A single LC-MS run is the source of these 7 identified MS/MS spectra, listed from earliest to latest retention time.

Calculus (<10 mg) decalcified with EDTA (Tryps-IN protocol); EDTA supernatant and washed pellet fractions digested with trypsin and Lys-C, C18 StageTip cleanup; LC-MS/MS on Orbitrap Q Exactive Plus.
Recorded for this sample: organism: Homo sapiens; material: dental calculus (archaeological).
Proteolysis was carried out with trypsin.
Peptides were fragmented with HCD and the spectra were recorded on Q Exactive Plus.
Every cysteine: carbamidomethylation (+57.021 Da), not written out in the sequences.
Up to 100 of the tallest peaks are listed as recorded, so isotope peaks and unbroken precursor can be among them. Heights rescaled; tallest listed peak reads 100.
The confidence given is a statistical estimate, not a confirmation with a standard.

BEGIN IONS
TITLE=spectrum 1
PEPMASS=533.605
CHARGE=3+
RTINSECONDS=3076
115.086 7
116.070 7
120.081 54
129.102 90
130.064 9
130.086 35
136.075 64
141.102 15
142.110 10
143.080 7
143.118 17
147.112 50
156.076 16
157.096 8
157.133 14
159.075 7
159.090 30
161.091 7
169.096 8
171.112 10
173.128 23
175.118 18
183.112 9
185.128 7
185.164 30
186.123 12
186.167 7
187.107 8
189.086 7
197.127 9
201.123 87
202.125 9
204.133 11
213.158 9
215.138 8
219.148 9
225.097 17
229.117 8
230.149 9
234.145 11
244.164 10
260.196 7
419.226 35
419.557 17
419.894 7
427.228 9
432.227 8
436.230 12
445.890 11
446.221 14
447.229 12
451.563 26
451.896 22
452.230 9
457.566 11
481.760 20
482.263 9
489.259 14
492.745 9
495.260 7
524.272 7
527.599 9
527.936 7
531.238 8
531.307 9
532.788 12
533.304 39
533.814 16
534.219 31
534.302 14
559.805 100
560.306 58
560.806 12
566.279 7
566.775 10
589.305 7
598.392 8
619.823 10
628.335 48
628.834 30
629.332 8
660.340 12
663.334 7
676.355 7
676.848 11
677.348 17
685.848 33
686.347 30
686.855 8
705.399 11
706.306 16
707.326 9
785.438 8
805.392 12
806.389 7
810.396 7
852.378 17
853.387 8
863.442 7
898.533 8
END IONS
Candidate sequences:
#1 DLN[Deamidated]HGVVWASSRTR | 99%
Modified residues: deamidation on N3 | Calculated mass: 1597.7961 Da | Measured neutral mass: 1597.793 Da | Residues whose order the peaks leave open: G5-V6, W8-T13
Fragment annotation: 159.090 imm. W, 175.118 y1+, 201.123 a2+, 202.125 a2+ M+1, 229.117 b2+, 419.226 y11+++, 419.557 y11+++ M+1, 419.894 y11+++ M+2, 432.227 y7++, 457.566 y12+++, 481.760 y8++, 482.263 y8++ M+1, 495.260 y13+++, 527.599 precursor-H2O+++, 527.936 precursor-H2O+++ M+1, 559.805 y10++, 560.306 y10++ M+1, 560.806 y10++ M+2, 589.305 y5-NH3+, 619.823 y11-NH3++, 628.335 y11++, 628.834 y11++ M+1, 629.332 y11++ M+2, 660.340 y6-NH3+, 676.848 y12-H2O++, 677.348 y12-H2O++ M+1, 685.848 y12++, 686.347 y12++ M+1, 686.855 y12++ M+2, 863.442 y7+

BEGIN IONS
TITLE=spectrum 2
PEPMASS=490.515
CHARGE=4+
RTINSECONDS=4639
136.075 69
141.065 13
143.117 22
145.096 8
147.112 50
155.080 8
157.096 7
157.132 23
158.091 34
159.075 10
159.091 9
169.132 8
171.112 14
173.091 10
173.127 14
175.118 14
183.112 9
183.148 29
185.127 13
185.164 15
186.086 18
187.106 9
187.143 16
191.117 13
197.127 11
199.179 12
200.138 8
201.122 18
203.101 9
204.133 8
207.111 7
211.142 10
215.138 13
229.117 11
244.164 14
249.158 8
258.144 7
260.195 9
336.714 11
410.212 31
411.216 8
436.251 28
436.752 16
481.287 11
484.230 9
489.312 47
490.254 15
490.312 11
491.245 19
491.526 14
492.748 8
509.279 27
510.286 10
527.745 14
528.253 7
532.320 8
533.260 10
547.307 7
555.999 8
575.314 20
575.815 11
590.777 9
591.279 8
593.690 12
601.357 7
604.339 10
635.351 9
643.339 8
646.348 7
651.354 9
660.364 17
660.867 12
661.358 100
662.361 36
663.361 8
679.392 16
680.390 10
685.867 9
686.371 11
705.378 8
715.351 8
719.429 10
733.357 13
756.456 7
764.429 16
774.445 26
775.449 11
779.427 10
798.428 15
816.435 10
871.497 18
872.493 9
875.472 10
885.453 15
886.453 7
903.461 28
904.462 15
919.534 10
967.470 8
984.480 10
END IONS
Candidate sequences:
#1 NAGILRDFGGSPIGN[Deamidated]SRVK | 85%
Modified residues: deamidation on N15 | Calculated mass: 1958.0334 Da | Measured neutral mass: 1958.031 Da | Residues whose order the peaks leave open: N1-A2, G3-S11, N15-V18
Fragment annotation: 147.112 y1+, 158.091 a2+, 186.086 b2+, 436.251 y8++, 436.752 y8++ M+1, 492.748 b10-NH3++, 604.339 y5+, 661.358 y6+, 662.361 y6+ M+1, 663.361 y6+ M+2, 774.445 y7+, 775.449 y7+ M+1, 871.497 y8+, 872.493 y8+ M+1, 984.480 b10-NH3+

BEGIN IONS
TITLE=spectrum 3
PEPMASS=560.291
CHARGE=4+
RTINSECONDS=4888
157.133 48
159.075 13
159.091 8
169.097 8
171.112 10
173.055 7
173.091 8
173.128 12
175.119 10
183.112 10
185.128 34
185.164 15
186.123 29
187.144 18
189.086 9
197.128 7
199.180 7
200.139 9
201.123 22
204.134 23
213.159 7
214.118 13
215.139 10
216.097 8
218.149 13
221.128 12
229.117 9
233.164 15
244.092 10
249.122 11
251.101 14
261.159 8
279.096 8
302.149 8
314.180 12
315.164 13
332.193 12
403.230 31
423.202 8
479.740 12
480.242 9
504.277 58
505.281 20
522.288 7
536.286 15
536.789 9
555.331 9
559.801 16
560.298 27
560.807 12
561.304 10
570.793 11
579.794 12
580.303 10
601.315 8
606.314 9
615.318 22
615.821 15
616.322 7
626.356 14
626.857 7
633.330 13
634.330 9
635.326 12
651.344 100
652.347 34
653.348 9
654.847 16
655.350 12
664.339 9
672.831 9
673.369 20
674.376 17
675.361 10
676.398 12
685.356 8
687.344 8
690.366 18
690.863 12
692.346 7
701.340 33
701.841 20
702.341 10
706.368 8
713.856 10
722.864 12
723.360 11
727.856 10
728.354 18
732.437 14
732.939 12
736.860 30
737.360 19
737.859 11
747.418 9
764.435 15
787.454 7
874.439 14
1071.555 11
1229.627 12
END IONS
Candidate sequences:
#1 KAGMERGDLLSAN[Deamidated]GAIFTAQGK picked at isotope +2 | 90%
Modified residues: deamidation on N13 | Calculated mass: 2235.1318 Da | Measured neutral mass: 2237.135 Da (M+2 peak) | Residues whose order the peaks leave open: K1-A2, G3-D8, G21-K22
Fragment annotation: 157.133 int. AI-CO, 159.075 int. SA, 173.055 int. GD, 173.091 int. TA, 173.128 int. LS-CO, 183.112 b2-NH3+, 185.128 int. AI, 186.123 y2-H2O+, 200.139 b2+, 201.123 int. LS, 204.134 y2+, 221.128 int. FT-CO, 229.117 int. DL, 233.164 int. IF-CO, 244.092 int. AN[Deamidated]G, 249.122 int. FT, 261.159 int. IF, 314.180 y3-H2O+, 315.164 y3-NH3+, 332.193 y3+, 403.230 y4+, 423.202 b8++, 479.740 b9++, 480.242 b9++ M+1, 504.277 y5+, 505.281 y5+ M+1, 536.286 b10++, 536.789 b10++ M+1, 570.793 b11-H2O++, 579.794 b11++, 606.314 b12-H2O++, 615.318 b12++, 615.821 b12++ M+1, 616.322 b12++ M+2, 633.330 y6-H2O+, 634.330 y6-H2O+ M+1, 651.344 y6+, 652.347 y6+ M+1, 653.348 y6+ M+2, 672.831 b13++, 701.340 b14++, 701.841 b14++ M+1, 702.341 b14++ M+2, 727.856 b15-H2O++, 728.354 b15-NH3++, 736.860 b15++, 737.360 b15++ M+1, 737.859 b15++ M+2, 764.435 y7+, 1071.555 b10+, 1229.627 b12+

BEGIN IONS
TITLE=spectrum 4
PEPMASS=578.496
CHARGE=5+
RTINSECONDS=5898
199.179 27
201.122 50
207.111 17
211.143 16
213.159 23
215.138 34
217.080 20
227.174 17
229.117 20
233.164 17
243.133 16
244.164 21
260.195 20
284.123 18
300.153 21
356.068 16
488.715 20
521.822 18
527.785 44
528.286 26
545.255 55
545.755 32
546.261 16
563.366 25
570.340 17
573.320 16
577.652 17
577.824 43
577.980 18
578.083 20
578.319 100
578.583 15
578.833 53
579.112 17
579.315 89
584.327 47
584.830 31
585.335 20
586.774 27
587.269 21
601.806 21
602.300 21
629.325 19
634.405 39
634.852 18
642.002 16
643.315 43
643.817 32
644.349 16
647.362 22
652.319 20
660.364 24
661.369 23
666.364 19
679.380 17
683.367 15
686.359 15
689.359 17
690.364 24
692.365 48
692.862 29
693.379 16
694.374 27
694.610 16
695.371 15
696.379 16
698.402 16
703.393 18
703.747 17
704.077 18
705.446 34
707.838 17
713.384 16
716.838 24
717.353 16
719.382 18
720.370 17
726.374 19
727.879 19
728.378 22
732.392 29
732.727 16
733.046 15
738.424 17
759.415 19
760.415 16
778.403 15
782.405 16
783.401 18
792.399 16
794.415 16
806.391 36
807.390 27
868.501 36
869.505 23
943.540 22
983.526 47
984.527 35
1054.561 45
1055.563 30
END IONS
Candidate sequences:
#1 IPTYHGHPGELTEADTLADYAAFLRK picked at isotope +2 | 99%
Modified residues: none | Calculated mass: 2885.4348 Da | Measured neutral mass: 2887.444 Da (M+2 peak) | Residues whose order the peaks leave open: I1-P2, T3-H7, P8-E10, F23-K26
Fragment annotation: 211.143 b2+, 284.123 int. PGE, 300.153 int. GEL, 527.785 y9++, 528.286 y9++ M+1, 545.255 b10++, 545.755 b10++ M+1, 546.261 b10++ M+2, 563.366 y4+, 584.327 y10++, 584.830 y10++ M+1, 585.335 y10++ M+2, 601.806 b11++, 634.405 y5+, 634.852 y11++, 643.315 b12-H2O++, 643.817 b12-H2O++ M+1, 652.319 b12++, 683.367 y12-H2O++, 692.365 y12++, 692.862 y12++ M+1, 705.446 y6+, 707.838 b13-H2O++, 716.838 b13++, 727.879 y13++, 728.378 y13++ M+1, 783.401 y14-H2O++, 792.399 y14++, 806.391 b7+, 807.390 b7+ M+1, 868.501 y7+, 869.505 y7+ M+1, 983.526 y8+, 984.527 y8+ M+1, 1054.561 y9+, 1055.563 y9+ M+1

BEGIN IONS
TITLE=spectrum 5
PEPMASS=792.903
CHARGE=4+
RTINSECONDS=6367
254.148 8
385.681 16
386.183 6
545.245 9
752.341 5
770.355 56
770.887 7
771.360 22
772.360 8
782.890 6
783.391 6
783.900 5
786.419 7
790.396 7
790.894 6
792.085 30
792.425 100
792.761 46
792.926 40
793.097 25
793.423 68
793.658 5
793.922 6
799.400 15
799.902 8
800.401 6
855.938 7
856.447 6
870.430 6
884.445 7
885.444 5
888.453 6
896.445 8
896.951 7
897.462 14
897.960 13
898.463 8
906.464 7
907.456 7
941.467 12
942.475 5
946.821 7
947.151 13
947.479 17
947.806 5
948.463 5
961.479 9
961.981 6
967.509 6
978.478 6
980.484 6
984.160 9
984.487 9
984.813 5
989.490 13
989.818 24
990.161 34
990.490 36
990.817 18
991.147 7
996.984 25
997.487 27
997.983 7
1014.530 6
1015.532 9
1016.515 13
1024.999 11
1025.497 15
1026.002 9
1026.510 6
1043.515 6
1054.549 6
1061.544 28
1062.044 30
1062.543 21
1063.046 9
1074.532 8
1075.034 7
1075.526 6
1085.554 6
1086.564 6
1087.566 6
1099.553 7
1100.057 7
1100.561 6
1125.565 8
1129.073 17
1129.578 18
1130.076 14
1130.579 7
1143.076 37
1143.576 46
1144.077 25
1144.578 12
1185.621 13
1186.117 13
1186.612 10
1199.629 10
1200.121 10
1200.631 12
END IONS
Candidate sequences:
#1 SIEGVVRGITAETTLRSYMGYIPQHTCK picked at isotope +1 | 90%
Modified residues: only the fixed ones | Calculated mass: 3166.5903 Da | Measured neutral mass: 3167.583 Da (M+1 peak) | Residues whose order the peaks leave open: I2-E3, G4-E12, T13-Y18, M19-G20, P23-Q24, H25-K28
Fragment annotation: 385.681 y6++, 386.183 y6++ M+1, 545.245 y4+, 752.341 y6-H2O+, 770.355 y6+, 770.887 y27++++, 771.360 y6+ M+1, 772.360 y6+ M+2, 946.821 y25+++, 947.151 y25+++ M+1, 947.479 y25+++ M+2, 947.806 y25+++ M+3, 967.509 b18++, 978.478 y16++, 1061.544 b20++, 1062.044 b20++ M+1, 1062.543 b20++ M+2, 1063.046 b20++ M+3, 1143.076 b21++, 1143.576 b21++ M+1, 1144.077 b21++ M+2, 1144.578 b21++ M+3, 1199.629 b22++, 1200.121 b22++ M+1, 1200.631 b22++ M+2

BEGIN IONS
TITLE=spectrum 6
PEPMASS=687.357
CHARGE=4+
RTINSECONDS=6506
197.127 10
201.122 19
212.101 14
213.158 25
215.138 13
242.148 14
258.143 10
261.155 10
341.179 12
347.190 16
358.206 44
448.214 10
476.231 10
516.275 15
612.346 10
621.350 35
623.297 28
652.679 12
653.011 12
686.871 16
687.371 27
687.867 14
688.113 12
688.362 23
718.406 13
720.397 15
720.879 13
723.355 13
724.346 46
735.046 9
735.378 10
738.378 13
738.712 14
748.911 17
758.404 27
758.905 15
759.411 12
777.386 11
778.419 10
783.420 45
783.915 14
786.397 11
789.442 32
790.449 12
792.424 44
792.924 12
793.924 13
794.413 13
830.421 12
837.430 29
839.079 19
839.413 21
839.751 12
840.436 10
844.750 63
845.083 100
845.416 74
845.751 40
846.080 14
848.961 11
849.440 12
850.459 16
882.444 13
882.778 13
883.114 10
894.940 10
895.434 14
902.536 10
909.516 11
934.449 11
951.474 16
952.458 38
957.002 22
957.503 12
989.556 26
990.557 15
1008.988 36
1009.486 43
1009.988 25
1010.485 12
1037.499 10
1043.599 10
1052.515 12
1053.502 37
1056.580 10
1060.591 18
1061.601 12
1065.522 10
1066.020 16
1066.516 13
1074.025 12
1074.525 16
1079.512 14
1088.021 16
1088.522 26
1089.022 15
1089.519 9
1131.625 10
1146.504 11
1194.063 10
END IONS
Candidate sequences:
#1 VIGFDAADQRGLDRLMIELDGTPNK picked at isotope +2 | 98%
Modified residues: none | Calculated mass: 2743.3963 Da | Measured neutral mass: 2745.399 Da (M+2 peak) | Residues whose order the peaks leave open: G3-D5, A6-D8, Q9-D20, G21-T22, N24-K25
Fragment annotation: 213.158 b2+, 261.155 y2+, 341.179 y3-NH3+, 358.206 y3+, 516.275 y5+, 652.679 y17+++, 653.011 y17+++ M+1, 738.378 y20+++, 738.712 y20+++ M+1, 844.750 y23+++, 845.083 y23+++ M+1, 845.416 y23+++ M+2, 845.751 y23+++ M+3, 882.444 y24+++, 882.778 y24+++ M+1, 883.114 y24+++ M+2

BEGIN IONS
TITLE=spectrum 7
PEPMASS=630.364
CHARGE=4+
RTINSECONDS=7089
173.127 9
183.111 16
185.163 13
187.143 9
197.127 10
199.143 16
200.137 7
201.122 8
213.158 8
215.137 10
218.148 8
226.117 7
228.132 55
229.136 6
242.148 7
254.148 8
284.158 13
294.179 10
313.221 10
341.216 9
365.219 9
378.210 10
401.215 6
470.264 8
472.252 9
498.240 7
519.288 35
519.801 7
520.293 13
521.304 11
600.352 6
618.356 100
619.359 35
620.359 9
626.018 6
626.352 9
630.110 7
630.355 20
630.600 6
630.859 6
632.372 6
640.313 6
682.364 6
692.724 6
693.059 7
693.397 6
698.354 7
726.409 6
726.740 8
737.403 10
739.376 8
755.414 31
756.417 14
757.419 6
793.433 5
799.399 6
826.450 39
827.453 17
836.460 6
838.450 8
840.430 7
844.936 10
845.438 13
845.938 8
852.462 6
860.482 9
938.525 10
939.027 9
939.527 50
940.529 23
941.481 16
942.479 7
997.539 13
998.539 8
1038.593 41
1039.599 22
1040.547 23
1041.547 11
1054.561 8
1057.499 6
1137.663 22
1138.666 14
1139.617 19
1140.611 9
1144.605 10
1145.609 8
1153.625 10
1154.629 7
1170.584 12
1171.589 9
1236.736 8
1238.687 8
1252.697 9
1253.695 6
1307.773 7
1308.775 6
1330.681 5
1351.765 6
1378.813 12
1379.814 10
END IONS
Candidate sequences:
#1 AGVLTSLGFGHVAAVVVLAHPGVFAK picked at isotope +1 | 99%
Modified residues: none | Calculated mass: 2516.4267 Da | Measured neutral mass: 2517.427 Da (M+1 peak) | Residues whose order the peaks leave open: A1-V3, S6-L7, G8-H11, G22-V23, A25-K26
Fragment annotation: 183.111 y3++, 185.163 int. VL-CO, 187.143 int. LT-CO, 197.127 int. LT-H2O, 199.143 int. VV, 200.137 a3+, 201.122 y2-NH3+, 213.158 int. VL, 215.137 int. LT, 218.148 y2+, 228.132 b3+, 229.136 b3+ M+1, 242.148 int. VAA, 254.148 int. PGV, 313.221 a4+, 341.216 b4+, 365.219 y3+, 378.210 y7++, 401.215 int. PGVF, 472.252 int. PGVFA, 519.801 y10++, 521.304 y5+, 618.356 y6+, 619.359 y6+ M+1, 620.359 y6+ M+2, 626.018 y19+++, 626.352 y19+++ M+1, 630.110 precursor++++, 630.355 precursor++++ M+1, 630.600 precursor++++ M+2, 692.724 y21+++, 693.059 y21+++ M+1, 693.397 y21+++ M+2, 726.409 y22+++, 726.740 y22+++ M+1, 755.414 y7+, 756.417 y7+ M+1, 757.419 y7+ M+2, 826.450 y8+, 827.453 y8+ M+1, 938.525 y19++, 939.027 y19++ M+1, 939.527 y9+, 940.529 y9+ M+1, 1038.593 y10+, 1039.599 y10+ M+1, 1040.547 b11+, 1041.547 b11+ M+1, 1137.663 y11+, 1138.666 y11+ M+1, 1139.617 b12+, 1140.611 b12+ M+1, 1236.736 y12+, 1307.773 y13+, 1308.775 y13+ M+1, 1378.813 y14+, 1379.814 y14+ M+1